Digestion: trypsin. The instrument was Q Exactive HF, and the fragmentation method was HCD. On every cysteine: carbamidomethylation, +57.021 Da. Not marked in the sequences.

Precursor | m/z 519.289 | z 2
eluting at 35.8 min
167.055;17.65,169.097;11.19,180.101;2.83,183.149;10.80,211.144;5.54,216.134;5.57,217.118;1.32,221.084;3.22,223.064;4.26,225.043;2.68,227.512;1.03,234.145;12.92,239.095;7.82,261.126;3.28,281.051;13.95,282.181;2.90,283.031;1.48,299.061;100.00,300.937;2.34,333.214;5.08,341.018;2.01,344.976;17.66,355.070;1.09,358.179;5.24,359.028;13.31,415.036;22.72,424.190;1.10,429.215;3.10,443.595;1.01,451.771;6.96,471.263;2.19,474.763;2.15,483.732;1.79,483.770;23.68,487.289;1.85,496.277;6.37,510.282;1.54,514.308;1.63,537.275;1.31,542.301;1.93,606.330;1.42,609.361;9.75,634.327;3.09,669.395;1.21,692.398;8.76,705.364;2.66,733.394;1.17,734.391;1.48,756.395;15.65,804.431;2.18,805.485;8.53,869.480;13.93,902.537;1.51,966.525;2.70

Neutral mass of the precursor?
1036.563 Da, found by subtracting 1.00728 from the m/z and multiplying the difference by 2.

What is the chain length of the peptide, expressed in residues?
It contains 9 residues.

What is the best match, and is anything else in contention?
APLM(+15.99)LYVSK (confidence 0.90); alternatively APLM(+15.99)IYVSK (confidence 0.10)
The sequence fits with Ile and with Leu.

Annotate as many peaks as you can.
234.145 -> y2; 333.214 -> y3; 496.277 -> y4; 609.361 -> y5; 756.395 -> y6; 869.480 -> y7; 966.525 -> y8; 483.770 -> y8(2+); 169.097 -> b2; 282.181 -> b3; 429.215 -> b4; 542.301 -> b5; 705.364 -> b6; 804.431 -> b7; 216.134 -> y2-H2O; 217.118 -> y2-NH3; 692.398 -> y6-CH4SO; 805.485 -> y7-CH4SO; 902.537 -> y8-CH4SO; 451.771 -> y8-CH4SO(2+); 474.763 -> y8-H2O(2+); 514.308 -> a5; 487.289 -> prec-CH4SO(2+); 510.282 -> prec-H2O(2+); 358.179 -> internal-PLM(+15.99); 424.190 -> internal-M(+15.99)LY; 471.263 -> internal-PLM(+15.99)L; 537.275 -> internal-LM(+15.99)LY; 634.327 -> internal-PLM(+15.99)LY; 733.394 -> internal-PLM(+15.99)LYV